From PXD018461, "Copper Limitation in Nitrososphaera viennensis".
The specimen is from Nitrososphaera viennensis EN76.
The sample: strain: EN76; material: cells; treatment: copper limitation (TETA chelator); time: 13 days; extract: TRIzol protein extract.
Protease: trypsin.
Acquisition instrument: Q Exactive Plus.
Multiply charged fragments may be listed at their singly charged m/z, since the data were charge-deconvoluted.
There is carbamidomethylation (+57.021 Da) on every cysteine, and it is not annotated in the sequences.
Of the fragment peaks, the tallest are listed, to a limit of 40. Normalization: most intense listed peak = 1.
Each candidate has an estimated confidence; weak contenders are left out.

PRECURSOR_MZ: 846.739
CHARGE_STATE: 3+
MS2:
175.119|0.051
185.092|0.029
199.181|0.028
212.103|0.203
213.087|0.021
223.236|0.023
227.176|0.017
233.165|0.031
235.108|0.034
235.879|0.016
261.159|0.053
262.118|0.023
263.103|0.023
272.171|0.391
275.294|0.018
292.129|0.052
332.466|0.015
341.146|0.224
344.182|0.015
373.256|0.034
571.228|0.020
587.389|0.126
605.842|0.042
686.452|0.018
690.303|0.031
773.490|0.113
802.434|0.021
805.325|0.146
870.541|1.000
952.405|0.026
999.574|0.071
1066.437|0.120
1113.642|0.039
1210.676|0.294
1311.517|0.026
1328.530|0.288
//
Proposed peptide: FSHGNFDFNFDPNEPSVTIVVR [confident]
Modifications: none; Backbone bonds with an ion: 14 of 21; Protein: Peptidoglycan binding-like domain-containing protein (NVIE_023750, A0A060HT28); Residues: 20-41; Protein's organism: Nitrososphaera viennensis; Precursor neutral mass: 2537.195 Da; Order taken from the database: F1-S2, H3-F6, F10-D11, T18-I19
Fragment annotation: y1 175.119 | internal-PS 185.092 | internal-PN 212.103 | internal-DP 213.087 | b2 235.108 | internal-NF 262.118 | internal-FD 263.103 | internal-PNE 341.146 | y3 373.256 | y5 587.389 | y11^2 605.842 | y6 686.452 | b6 690.303 | y7 773.490 | b7 805.325 | y8 870.541 | b8 952.405 | y9 999.574 | b9 1066.437 | y10 1113.642 | y11 1210.676 | b11-NH3 1311.517 | b11 1328.530